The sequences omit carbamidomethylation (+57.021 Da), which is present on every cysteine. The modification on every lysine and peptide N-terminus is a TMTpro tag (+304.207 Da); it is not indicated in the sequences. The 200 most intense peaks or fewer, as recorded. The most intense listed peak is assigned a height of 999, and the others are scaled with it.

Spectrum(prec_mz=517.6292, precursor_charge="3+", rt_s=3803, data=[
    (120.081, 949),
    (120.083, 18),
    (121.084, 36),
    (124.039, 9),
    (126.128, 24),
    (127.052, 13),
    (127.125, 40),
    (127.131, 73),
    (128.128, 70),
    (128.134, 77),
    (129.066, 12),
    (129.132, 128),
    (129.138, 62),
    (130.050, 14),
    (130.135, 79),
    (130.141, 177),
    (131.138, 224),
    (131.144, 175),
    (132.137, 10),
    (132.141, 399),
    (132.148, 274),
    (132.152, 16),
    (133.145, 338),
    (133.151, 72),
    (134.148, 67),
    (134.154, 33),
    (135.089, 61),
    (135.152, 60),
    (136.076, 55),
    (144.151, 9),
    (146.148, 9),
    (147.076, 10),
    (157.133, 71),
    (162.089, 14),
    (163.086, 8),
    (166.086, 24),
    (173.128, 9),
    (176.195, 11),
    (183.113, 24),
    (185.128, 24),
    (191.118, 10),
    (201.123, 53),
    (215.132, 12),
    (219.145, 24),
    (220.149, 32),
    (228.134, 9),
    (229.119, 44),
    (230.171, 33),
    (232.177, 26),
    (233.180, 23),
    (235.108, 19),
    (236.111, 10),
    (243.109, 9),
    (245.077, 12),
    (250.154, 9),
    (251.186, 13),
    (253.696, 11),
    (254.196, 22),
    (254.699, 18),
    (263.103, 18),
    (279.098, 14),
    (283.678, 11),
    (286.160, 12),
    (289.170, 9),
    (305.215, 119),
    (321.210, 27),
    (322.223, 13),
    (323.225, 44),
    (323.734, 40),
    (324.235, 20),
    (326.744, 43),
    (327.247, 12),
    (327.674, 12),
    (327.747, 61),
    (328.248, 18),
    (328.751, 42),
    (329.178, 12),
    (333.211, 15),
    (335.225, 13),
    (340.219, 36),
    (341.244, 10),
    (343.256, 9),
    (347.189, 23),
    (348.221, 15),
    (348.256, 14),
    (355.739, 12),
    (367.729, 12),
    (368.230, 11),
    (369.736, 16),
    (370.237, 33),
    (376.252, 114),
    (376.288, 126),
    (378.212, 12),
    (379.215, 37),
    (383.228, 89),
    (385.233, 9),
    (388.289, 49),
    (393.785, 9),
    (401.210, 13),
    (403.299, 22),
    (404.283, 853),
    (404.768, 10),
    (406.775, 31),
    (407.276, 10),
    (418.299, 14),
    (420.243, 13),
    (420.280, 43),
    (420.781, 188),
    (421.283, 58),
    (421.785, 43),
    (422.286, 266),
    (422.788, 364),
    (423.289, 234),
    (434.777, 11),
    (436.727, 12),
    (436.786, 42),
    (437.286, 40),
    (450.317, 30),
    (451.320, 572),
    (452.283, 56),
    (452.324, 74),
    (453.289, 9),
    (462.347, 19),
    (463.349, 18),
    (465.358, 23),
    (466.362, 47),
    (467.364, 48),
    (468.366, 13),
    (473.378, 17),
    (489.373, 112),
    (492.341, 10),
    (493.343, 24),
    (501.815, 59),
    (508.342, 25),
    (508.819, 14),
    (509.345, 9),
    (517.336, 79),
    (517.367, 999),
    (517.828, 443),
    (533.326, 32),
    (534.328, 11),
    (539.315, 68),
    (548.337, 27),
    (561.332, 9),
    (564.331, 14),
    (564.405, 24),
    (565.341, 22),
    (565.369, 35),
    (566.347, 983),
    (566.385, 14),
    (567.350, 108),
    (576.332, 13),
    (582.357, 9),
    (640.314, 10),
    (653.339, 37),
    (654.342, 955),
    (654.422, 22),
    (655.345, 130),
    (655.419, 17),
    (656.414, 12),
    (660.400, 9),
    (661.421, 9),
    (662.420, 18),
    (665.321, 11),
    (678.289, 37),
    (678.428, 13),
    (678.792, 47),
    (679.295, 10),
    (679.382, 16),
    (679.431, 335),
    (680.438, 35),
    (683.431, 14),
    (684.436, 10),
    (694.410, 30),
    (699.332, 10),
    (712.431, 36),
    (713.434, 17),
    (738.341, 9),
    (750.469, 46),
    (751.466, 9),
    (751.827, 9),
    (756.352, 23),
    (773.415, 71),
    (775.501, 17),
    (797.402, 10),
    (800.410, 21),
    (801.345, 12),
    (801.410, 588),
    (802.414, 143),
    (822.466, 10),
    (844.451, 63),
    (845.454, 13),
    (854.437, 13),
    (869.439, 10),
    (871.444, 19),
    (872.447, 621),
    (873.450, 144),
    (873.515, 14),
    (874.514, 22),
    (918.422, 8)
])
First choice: AYDFALDK
ID confidence: 99%
PTMs: only the fixed ones; Precursor error: +1.3 ppm; Bonds covered: 7 of 7; Organism: Mus musculus; Residues whose order the peaks leave open: none
Annotated peaks: imm F (120.081), imm F isotope (121.084), reporter ion (126.128), reporter ion (127.125), reporter ion (127.131), reporter ion (128.128), reporter ion (128.134), reporter ion (129.132), reporter ion (129.138), reporter ion (130.135), reporter ion (130.141), reporter ion (131.138), reporter ion (131.144), reporter ion (132.137), reporter ion (132.141), reporter ion (132.148), reporter ion (132.152), reporter ion (133.145), reporter ion (133.151), reporter ion (134.148), reporter ion (134.154), reporter ion (135.152), imm Y (136.076), internal AL-CO (157.133), internal AL (185.128), internal LD-CO (201.123), internal LD (229.119), internal DF-CO (235.108), internal DF (263.103), internal YD (279.098), y2++ (283.678), tag ion (305.215), y3++ (340.219), a1 (348.256), b1 (376.252), y1 (451.320), y1 isotope (452.324), b2 (539.315), y2-H2O (548.337), y2 (566.347), y2 isotope (567.350), b3 (654.342), b3 isotope (655.345), y3-H2O (661.421), y3 (679.431), y3 isotope (680.438), y4 (750.469), y4 isotope (751.466), a4 (773.415), b4 (801.410), b4 isotope (802.414), a5 (844.451), a5 isotope (845.454), b5-H2O (854.437), b5 (872.447), b5 isotope (873.450)

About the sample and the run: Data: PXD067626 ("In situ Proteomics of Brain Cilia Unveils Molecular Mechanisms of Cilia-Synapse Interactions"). Sample source (organism): Mus musculus. Protein cleavage by trypsin. The peptide ions were fragmented by HCD.